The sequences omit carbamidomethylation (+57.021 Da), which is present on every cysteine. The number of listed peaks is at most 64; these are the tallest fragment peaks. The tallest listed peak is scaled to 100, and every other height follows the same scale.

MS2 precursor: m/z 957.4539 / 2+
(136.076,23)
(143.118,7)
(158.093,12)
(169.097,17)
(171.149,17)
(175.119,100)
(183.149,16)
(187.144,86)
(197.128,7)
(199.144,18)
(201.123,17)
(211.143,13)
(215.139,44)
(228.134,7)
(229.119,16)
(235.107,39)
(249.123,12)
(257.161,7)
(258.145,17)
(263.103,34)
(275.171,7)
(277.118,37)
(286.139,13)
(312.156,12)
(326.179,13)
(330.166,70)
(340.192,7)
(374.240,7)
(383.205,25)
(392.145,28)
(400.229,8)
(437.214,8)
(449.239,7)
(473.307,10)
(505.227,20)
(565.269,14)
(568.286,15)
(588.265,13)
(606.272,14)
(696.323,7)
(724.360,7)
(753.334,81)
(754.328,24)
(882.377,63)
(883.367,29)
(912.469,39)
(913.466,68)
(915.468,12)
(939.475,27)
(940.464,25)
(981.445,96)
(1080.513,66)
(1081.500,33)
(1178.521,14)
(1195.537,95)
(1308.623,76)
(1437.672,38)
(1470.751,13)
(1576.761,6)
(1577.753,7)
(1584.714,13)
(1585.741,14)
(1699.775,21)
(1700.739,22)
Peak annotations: 175.12 y1 +R, 437.21 y3 +FD, 565.27 y4 +Q, 753.33 y6 +GM, 882.38 y7 +E, 981.45 y8 +V, 1080.51 y9 +V, 1195.54 y10 +D, 1308.62 y11 +L, 1437.67 y12 +E, 1699.78 y14 +DF, 215.14 b2 +TL, 330.17 b3 +D, 606.27 b5 +FE, 158.09 y1-NH3, 1178.52 y10-NH3, 197.13 b2-H2O, 312.16 b3-H2O, 588.27 b5-H2O, 187.14 a2, 171.15 int VV-CO, 199.14 int VV, 201.12 int LD-CO, 229.12 int LD, 235.11 int DF-CO, 249.12 int FE-CO, 263.10 int DF, 277.12 int FE, 286.14 int VEG, 392.15 int DFE, 505.23 int LDFE
Best candidate: TLDFELDVVEGMQFDR
Est. probability: 0.99
Elemental formula: C84H128N20O29S
Calculated mass: 1912.8877 Da
Share of listed intensity explained: 68%
Backbone bonds with an ion: 12 of 15
Observed mass: 1912.893 Da
Order not shown by the fragments: T1-L2, G11-M12, F14-D15

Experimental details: Organism(s): Hyphomicrobium sp. MC8b. Sample conditions: strain: MC8b; material: cells; medium: mineral minimal medium; time: exponential phase; genome: PRJEB40967. For digestion, trypsin was used. Measured on Q Exactive HF.